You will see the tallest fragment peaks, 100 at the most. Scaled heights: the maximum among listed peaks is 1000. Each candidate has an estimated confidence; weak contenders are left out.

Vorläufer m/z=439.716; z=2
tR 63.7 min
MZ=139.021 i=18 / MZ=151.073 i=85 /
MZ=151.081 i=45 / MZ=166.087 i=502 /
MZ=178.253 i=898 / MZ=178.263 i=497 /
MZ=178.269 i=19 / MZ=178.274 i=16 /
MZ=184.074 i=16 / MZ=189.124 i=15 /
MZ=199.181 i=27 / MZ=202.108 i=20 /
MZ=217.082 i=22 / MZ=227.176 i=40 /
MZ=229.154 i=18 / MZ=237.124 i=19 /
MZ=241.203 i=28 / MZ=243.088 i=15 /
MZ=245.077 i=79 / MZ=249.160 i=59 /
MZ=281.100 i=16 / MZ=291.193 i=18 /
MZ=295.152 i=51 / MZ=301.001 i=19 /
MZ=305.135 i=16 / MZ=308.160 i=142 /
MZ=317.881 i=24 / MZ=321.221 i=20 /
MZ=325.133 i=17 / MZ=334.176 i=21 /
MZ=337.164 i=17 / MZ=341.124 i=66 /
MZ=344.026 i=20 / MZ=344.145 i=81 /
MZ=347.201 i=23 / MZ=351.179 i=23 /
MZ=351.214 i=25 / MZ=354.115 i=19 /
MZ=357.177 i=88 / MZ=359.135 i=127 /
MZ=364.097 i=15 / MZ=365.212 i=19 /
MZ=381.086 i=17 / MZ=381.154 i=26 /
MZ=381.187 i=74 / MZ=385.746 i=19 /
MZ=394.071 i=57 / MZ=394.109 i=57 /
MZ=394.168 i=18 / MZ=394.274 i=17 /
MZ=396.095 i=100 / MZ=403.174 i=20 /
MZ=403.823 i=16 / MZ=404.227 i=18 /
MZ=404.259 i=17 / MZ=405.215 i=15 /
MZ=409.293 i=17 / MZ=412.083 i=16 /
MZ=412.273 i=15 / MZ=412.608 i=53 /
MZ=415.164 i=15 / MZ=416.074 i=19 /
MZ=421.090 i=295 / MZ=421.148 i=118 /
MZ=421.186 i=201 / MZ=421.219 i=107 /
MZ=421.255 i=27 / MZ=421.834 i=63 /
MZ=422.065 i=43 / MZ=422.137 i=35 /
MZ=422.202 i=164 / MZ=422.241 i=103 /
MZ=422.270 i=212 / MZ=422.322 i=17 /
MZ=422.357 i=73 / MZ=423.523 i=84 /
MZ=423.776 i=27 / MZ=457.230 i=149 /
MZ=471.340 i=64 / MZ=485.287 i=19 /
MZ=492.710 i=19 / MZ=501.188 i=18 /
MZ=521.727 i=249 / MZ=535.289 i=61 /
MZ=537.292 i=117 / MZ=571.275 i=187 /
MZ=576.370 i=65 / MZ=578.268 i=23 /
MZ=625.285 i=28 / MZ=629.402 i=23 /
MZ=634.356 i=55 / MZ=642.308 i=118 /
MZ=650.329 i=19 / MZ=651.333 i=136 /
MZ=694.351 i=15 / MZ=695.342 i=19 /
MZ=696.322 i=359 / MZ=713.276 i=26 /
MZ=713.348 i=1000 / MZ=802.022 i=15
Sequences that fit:
* DEVLNAAF - 0.99
Modifications: none | Calculated monoisotopic mass: 877.4181 Da | Intensity explained: 36% | Bonds covered: 6 of 7 | Taxon: Homo sapiens | Observed mass: 877.417 Da | Residues the ladder does not order: D1-E2
Annotated peaks:
| m/z | ion |
|---|---|
| 166.087 | y1 |
| 217.082 | a2 |
| 237.124 | y2 |
| 245.077 | b2 |
| 308.160 | y3 |
| 344.145 | b3 |
| 422.202 | y4 |
| 457.230 | b4 |
| 535.289 | y5 |
| 571.275 | b5 |
| 625.285 | b6-NH3 |
| 634.356 | y6 |
| 642.308 | b6 |
| 695.342 | b7-H2O |
| 696.322 | b7-NH3 |
| 713.348 | b7 |

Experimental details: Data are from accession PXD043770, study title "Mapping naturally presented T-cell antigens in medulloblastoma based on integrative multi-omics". The analysed material came from Homo sapiens. The sample: material: brain tumor tissue; clinical group: medulloblastoma; extract: HLA class I immunoprecipitation (W6/32). Which protease was used? None; the peptides were measured undigested. Data were collected with CID fragmentation on Orbitrap Fusion Lumos.